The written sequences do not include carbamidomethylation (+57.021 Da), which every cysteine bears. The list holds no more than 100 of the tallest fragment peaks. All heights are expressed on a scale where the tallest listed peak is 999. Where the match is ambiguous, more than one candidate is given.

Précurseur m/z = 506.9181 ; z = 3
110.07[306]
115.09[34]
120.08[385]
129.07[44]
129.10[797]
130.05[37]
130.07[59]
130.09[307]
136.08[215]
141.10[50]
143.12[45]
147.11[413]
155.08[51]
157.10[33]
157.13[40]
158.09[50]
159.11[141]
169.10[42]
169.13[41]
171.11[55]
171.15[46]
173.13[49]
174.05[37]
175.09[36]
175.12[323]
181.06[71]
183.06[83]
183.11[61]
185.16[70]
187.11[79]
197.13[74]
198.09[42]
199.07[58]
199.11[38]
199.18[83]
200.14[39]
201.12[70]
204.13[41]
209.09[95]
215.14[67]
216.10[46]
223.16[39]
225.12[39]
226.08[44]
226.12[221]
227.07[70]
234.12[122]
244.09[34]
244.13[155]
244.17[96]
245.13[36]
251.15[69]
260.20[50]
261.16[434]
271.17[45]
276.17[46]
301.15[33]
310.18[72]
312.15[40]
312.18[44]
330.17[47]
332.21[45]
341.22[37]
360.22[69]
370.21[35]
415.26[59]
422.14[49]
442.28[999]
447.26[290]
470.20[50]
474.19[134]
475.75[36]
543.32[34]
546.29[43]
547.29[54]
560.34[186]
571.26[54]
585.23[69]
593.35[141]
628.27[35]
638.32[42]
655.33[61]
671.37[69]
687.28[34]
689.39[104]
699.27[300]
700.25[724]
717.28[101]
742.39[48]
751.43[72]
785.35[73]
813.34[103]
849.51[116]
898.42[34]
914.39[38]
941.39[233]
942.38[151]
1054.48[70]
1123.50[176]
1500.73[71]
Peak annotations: 147.11 [y1 +K]; 261.16 [y2 +N]; 360.22 [y3 +V]; 447.26 [y4 +S]; 560.34 [y5 +L]; 689.39 [y6 +E]; 638.32 [y11^2]; 244.09 [b2 +QD]; 717.28 [b6]; 129.10 [y1-H2O]; 130.09 [y1-NH3]; 244.13 [y2-NH3]; 543.32 [y5-NH3]; 671.37 [y6-H2O]; 226.08 [b2-H2O]; 227.07 [b2-NH3]; 470.20 [b4-NH3]; 585.23 [b5-NH3]; 699.27 [b6-H2O]; 700.25 [b6-NH3]; 813.34 [b7-NH3]; 941.39 [b8-H2O]; 942.38 [b8-NH3]; 1054.48 [b9-H2O]; 571.26 [b10-H2O^2]; 216.10 [a2]; 312.15 [int ELS-H2O]; 330.17 [int ELS]; 474.19 [int DSRD]
Match: QDSRDDIELSVNK
Confidence: 0.99
Formula: C61H103N19O26
Stretches of unproven order: Q1-D2, S3-D6

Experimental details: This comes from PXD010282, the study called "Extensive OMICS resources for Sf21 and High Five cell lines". Species listed for the study: Spodoptera frugiperda and Trichoplusia ni. Experimental condition: strain: Sf21; material: cells; extract: tryptic peptides, high pH reversed-phase prefractionated; method: MaxQuant Andromeda peak list, HCD FTMS. The proteins underwent trypsin digestion. The peak lists were processed by MaxQuant, which moves fragments of known charge to their 1+ m/z.